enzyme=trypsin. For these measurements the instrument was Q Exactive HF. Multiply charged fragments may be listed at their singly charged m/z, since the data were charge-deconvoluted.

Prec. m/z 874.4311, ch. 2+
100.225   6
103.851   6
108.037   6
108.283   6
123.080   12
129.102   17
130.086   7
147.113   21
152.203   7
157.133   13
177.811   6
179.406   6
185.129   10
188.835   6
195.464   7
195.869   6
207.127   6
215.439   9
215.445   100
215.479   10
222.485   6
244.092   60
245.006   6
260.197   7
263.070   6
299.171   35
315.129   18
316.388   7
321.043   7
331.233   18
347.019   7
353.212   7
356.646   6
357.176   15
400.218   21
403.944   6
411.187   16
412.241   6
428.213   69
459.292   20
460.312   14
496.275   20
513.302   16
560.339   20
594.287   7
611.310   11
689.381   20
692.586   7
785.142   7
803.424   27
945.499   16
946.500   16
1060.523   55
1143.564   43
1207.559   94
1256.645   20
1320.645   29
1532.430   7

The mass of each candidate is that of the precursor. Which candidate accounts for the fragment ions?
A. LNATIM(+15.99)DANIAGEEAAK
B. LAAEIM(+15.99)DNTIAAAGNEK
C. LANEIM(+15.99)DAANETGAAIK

Option C: LANEIM(+15.99)DAANETGAAIK. The counts of b and y ions that match are 4 for A, 2 for B and 14 for C.

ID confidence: 0.99
Peak labels: {"y1-18": 129.102, "y1-17": 130.086, "y1": 147.113, "a2": 157.133, "b2": 185.129, "NE internal": 244.092, "y2": 260.197, "M(+15.99)D internal": 263.070, "b3": 299.171, "ANE internal": 315.129, "y3": 331.233, "NEI internal": 357.176, "a4": 400.218, "b4-17": 411.187, "b4": 428.213, "y5": 459.292, "y6": 560.339, "y7": 689.381, "y8": 803.424, "y10": 945.499, "y10 M+1": 946.500, "y11": 1060.523, "y12-64": 1143.564, "y12": 1207.559, "y13-64": 1256.645, "y13": 1320.645}